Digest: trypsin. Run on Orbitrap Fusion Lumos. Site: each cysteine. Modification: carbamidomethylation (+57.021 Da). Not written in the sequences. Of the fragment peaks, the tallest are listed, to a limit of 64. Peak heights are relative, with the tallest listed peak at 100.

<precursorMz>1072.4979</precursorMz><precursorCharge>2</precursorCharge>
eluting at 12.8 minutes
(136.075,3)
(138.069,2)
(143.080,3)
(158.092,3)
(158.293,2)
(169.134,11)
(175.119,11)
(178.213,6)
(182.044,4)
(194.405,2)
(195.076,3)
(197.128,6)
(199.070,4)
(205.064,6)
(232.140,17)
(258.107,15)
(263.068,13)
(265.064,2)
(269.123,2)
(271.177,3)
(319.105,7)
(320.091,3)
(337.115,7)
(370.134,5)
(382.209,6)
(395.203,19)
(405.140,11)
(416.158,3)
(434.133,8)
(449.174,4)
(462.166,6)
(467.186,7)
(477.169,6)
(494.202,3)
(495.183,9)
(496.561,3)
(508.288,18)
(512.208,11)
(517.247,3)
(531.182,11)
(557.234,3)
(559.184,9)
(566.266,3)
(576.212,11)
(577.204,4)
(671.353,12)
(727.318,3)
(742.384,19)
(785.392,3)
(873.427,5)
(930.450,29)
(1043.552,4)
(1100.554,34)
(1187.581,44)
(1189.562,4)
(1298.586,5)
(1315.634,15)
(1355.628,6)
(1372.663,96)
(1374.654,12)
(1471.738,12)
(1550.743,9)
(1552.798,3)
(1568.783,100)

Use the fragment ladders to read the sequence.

Neutral precursor mass: 2142.981 Da, from m/z 1072.4979 at charge 2+.

In the y series, reading runs from the C-terminus and begins at water plus a proton (19.018):
y1 175.119: +156.101 = R
y2 232.140: +57.021 = G
y3 395.203: +163.063 = Y
y4 508.288: +113.085 = L/I
y5 671.353: +163.065 = Y
y6 742.384: +71.031 = A
y7 873.427: +131.043 = M
y8 930.450: +57.023 = G
y9 1043.552: +113.102 = L/I
y10 1100.554: +57.002 = G
y11 1187.581: +87.027 = S
y12 1315.634: +128.053 = Q
y13 1372.663: +57.029 = G
y14 1471.738: +99.075 = V
y15 1568.783: +97.045 = P
Remainder from the last y ion to MH+: 575.21 = an unresolved gap

b ions, from the N-terminus, starting at a proton (1.007):
b2 143.080: +142.073 = possibly A + A
b3 258.107: +115.027 = D
b4 405.140: +147.033 = M(+15.99)
b5 462.166: +57.026 = G
b6 576.212: +114.046 = N

Together the steps give {142.073}DM(+15.99)GNPVGQSGLGMAYLYGR, with each open stretch written as its mass. I and L are not distinguished.

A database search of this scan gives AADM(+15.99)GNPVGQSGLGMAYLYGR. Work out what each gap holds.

AA accounts for the 142.073 gap (calc. 142.074).
Whole peptide: calculated 2142.983 Da, measured 2142.981.

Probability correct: 99%
Fragment matches: 175.119 -> y1; 232.140 -> y2; 395.203 -> y3; 508.288 -> y4; 671.353 -> y5; 742.384 -> y6; 873.427 -> y7; 930.450 -> y8; 1043.552 -> y9; 1100.554 -> y10; 1187.581 -> y11; 1315.634 -> y12; 1372.663 -> y13; 1471.738 -> y14; 1568.783 -> y15; 143.080 -> b2; 258.107 -> b3; 405.140 -> b4; 462.166 -> b5; 576.212 -> b6; 158.092 -> y1-NH3; 1355.628 -> y13-NH3; 512.208 -> b6-CH4SO; 559.184 -> b6-NH3; 169.134 -> PV-CO internal; 197.128 -> PV internal; 205.064 -> M(+15.99)G internal; 263.068 -> DM(+15.99) internal; 269.123 -> GNP internal; 319.105 -> M(+15.99)GN internal; 320.091 -> DM(+15.99)G internal; 382.209 -> PVGQ internal; 416.158 -> M(+15.99)GNP internal; 434.133 -> DM(+15.99)GN internal; 136.075 -> Y immonium